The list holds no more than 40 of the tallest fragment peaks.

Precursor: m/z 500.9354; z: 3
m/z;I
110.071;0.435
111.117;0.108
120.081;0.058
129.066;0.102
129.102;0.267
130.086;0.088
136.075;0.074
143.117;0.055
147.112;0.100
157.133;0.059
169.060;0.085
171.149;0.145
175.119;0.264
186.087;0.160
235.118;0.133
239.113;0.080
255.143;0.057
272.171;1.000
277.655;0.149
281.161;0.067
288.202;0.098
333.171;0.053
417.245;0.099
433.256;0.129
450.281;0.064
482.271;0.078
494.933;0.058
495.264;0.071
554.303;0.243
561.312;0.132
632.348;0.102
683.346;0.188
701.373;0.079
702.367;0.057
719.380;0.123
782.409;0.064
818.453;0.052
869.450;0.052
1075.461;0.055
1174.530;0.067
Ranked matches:
1. RYLQASVEHELR [99%]
PTMs: none | Elemental formula: C65H105N21O20 | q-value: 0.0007 | Precursor neutral mass: 1499.784 Da | Residues the ladder does not order: R1-L3
Annotated peaks:
110.07 imm(H)
136.08 imm(Y)
175.12 y1+
277.66 y4++
281.16 b4++
288.20 y2+
333.17 y5-H2O++
417.25 y3+
433.26 b3+
494.93 p-H2O+++
495.26 p-NH3+++
554.30 y4+
561.31 b4+
632.35 b5+
683.35 y5+
701.37 b6-H2O+
719.38 b6+
782.41 y6+
818.45 b7+
869.45 y7+

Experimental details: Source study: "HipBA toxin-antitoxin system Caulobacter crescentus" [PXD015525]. Organism(s): Caulobacter vibrioides NA1000. Sample details: strain: NA1000; material: cells; genotype: wild type; time: exponential phase; medium: PYE; extract: SCX fraction, IMAC phosphopeptide enrichment. Proteins were proteolysed with trypsin. Tandem mass spectra were obtained on Q Exactive by means of HCD fragmentation.